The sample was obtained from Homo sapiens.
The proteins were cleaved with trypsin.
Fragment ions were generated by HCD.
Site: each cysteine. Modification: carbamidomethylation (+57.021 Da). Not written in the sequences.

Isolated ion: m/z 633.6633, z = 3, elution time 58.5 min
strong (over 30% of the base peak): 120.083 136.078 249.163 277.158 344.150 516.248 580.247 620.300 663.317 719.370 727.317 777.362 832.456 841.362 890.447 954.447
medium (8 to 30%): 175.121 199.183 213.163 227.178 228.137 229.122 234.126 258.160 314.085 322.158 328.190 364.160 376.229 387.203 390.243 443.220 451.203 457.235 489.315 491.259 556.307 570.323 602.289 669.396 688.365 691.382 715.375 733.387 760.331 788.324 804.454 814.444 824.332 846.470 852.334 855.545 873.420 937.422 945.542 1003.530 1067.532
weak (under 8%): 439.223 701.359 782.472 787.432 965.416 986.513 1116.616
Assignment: YLVEDVLLLNFEEM[Oxidation]R [99%]
Modifications: oxidation on M14
Calculated mass: 1897.9496 Da
Share of listed intensity explained: 81%
Bond coverage: 12 of 14
Observed mass: 1897.968 Da
Peak annotations:
y_6-CH4SO: 777.36
y_6: 841.36
a_2: 249.16
y_4: 580.25
y_5: 727.32
Imm-Y: 136.08
b_7: 832.46
y_5-CH4SO: 663.32
y_7: 954.45
y_7-CH4SO: 890.45
b_6: 719.37
b_2: 277.16
b_5: 620.30
internal VED: 344.15
y_4-CH4SO: 516.25
Imm-F: 120.08
y_3: 451.20
internal LVED: 457.24
y_6-NH3: 824.33
y_7-NH3: 937.42
y_3-CH4SO: 387.20
b_8: 945.54
y_8: 1067.53
b_5-H2O: 602.29
y_8-CH4SO: 1003.53
y_2: 322.16
y_1: 175.12
b_3: 376.23
y_2-CH4SO: 258.16
internal LL-CO: 199.18
internal LN: 228.14
internal DVL: 328.19
internal LL: 227.18
internal LV: 213.16
internal VE: 229.12
y_5 2+: 364.16
internal VEDV: 443.22
b_7-H2O: 814.44
b_6-H2O: 701.36
y_9-CH4SO: 1116.62